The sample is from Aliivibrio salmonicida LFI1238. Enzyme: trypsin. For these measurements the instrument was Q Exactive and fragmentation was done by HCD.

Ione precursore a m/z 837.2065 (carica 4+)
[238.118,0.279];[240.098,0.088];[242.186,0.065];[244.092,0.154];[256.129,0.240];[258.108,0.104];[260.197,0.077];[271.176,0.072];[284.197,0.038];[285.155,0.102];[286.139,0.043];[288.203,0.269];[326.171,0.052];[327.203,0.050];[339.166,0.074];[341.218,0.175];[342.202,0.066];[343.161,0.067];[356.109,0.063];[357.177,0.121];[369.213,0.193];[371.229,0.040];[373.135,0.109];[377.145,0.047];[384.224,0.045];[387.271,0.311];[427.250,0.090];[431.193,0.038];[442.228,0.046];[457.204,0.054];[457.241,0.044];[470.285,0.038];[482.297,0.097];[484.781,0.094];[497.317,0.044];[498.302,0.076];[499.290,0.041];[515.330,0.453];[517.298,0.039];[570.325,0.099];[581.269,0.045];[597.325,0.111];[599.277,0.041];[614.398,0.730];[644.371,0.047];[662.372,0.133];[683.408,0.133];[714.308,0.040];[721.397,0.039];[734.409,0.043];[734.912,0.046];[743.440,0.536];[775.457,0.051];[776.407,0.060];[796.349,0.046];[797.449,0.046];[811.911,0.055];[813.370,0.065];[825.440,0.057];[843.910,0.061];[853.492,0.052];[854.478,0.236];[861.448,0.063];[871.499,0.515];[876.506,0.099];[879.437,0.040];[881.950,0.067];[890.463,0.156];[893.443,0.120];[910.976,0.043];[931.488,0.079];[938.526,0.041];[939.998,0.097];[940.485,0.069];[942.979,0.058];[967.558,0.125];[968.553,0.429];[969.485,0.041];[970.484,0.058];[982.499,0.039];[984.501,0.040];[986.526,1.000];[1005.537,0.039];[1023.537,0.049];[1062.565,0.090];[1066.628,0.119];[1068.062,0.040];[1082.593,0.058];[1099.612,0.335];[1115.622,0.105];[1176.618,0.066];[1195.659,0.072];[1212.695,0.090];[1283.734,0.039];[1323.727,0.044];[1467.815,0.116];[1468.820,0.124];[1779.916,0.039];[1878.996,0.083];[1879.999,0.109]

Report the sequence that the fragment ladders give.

The precursor at m/z 837.2065 with charge 4+ has a neutral mass of 3344.797 Da.

The y-ion series, read from the C-terminus, with a start of 19.018 (water plus a proton):
y2 288.203: +269.185 = a gap, perhaps L/I + R
y3 387.271: +99.068 = V
y4 515.330: +128.059 = Q
y5 614.398: +99.068 = V
y6 743.440: +129.042 = E
y7 871.499: +128.059 = Q
y8 986.526: +115.027 = D
y9 1099.612: +113.086 = L/I
y10 1212.695: +113.083 = L/I
y11 1283.734: +71.039 = A
y13 1467.815: +184.081 = a gap, perhaps P + S
Mass difference, last y ion to MH+: 1877.99 = a gap of unknown composition

Starting from a proton (1.007), the b series reads from the N-terminus:
b2 242.186: +241.179 = a gap, perhaps K + L/I
b3 371.229: +129.043 = E
b4 499.290: +128.061 = Q
b5 570.325: +71.035 = A
b6 683.408: +113.083 = L/I
b7 797.449: +114.041 = N
b8 854.478: +57.029 = G
b9 967.558: +113.080 = L/I
b10 1066.628: +99.070 = V
b11 1195.659: +129.031 = E
b12 1323.727: +128.068 = Q
b ion 1779.916: +456.189 = a gap of unknown composition
b ion 1878.996: +99.080 = V

Combined: [gap 241.179]EQALNGLVEQ[gap 456.189]V[gap 184.081]ALLDQEVQV[gap 269.185]. These steps give only the mass of each gap. Each L may be isoleucine.

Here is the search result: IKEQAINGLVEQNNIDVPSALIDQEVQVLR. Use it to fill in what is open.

IK accounts for the 241.179 gap (calc. 241.179).
NNID accounts for the 456.189 gap (calc. 456.197).
PS accounts for the 184.081 gap (calc. 184.085).
LR accounts for the 269.185 gap (calc. 269.185).
Its calculated mass is 3344.794 Da, and the precursor gives 3344.797.

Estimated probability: 99%
Peak assignments: [(238.118, "internal-PSA-H2O"), (240.098, "internal-EQ-H2O"), (242.186, "b2"), (244.092, "internal-DQ"), (256.129, "internal-PSA"), (258.108, "internal-EQ"), (271.176, "y2-NH3"), (285.155, "internal-ING"), (288.203, "y2"), (327.203, "internal-VQV"), (339.166, "internal-VEQ-H2O"), (341.218, "internal-QVL"), (342.202, "internal-LVE"), (343.161, "internal-NID"), (357.177, "internal-VEQ"), (369.213, "internal-PSAL"), (371.229, "b3"), (373.135, "internal-DQE"), (384.224, "internal-NGLV"), (387.271, "y3"), (427.250, "y7-H2O++"), (442.228, "internal-EQAI"), (457.204, "internal-NNID"), (457.241, "internal-KEQA"), (482.297, "internal-PSALI"), (497.317, "y4-H2O"), (498.302, "y4-NH3"), (499.290, "b4"), (515.330, "y4"), (570.325, "b5"), (597.325, "internal-PSALID"), (614.398, "y5"), (662.372, "b12++"), (683.408, "b6"), (734.409, "y13++"), (734.912, "y13++ isotope"), (743.440, "y6"), (776.407, "b14++"), (797.449, "b7"), (853.492, "y7-H2O"), (854.478, "b8"), (871.499, "y7"), (881.950, "b16-NH3++"), (890.463, "b16++"), (931.488, "b17-NH3++"), (939.998, "b17++"), (967.558, "b9"), (986.526, "y8"), (1023.537, "b19-NH3++"), (1066.628, "b10"), (1082.593, "y9-NH3"), (1099.612, "y9"), (1195.659, "b11"), (1212.695, "y10"), (1283.734, "y11"), (1323.727, "b12"), (1467.815, "y13"), (1468.820, "y13 isotope"), (1779.916, "b16"), (1878.996, "b17"), (1879.999, "b17 isotope")]